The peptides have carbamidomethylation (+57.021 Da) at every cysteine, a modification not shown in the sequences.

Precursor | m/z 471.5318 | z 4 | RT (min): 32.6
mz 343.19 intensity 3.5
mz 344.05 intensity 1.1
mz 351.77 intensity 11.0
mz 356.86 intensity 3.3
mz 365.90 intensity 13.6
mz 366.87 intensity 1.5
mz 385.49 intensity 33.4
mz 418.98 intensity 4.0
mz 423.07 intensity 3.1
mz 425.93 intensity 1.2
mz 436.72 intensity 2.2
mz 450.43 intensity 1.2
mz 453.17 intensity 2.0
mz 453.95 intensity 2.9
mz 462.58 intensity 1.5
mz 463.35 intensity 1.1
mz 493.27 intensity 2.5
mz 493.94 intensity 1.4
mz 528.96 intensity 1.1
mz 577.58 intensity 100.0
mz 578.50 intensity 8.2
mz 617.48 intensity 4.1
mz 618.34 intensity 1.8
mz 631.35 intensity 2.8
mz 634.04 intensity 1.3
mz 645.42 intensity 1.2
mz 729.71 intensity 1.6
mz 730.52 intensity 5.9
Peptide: IKFEVLPAPTREEILK - 90%
Elemental formula: C88H147N21O24; Calculated monoisotopic mass: 1882.0928 Da; Precursor mass error: +2.8 ppm; Intensity explained: 75%; Source protein: RNA helicase (Tb05.45E22.770, Q57Z07); Location: 418-433; Organism: Trypanosoma brucei; Precursor neutral mass: 1882.098 Da
Ion assignments:
* 577.58 = y10^2
* 385.49 = y10^3
* 365.90 = b6^2
* 730.52 = b6
* 617.48 = b5
* 423.07 = y11^3
* 631.35 = y5
* 618.34 = b5 13C

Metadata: Sample source (organism): Trypanosoma brucei. The sample: material: cell lysate; treatment: affinity pull-down with TbUMSBP2 bait; extract: high-salt eluate, SDS-PAGE gel band, tryptic digest. Protease: trypsin. Measured on LTQ Orbitrap (CID). Fragment masses are of low resolution, good to about 0.5 m/z.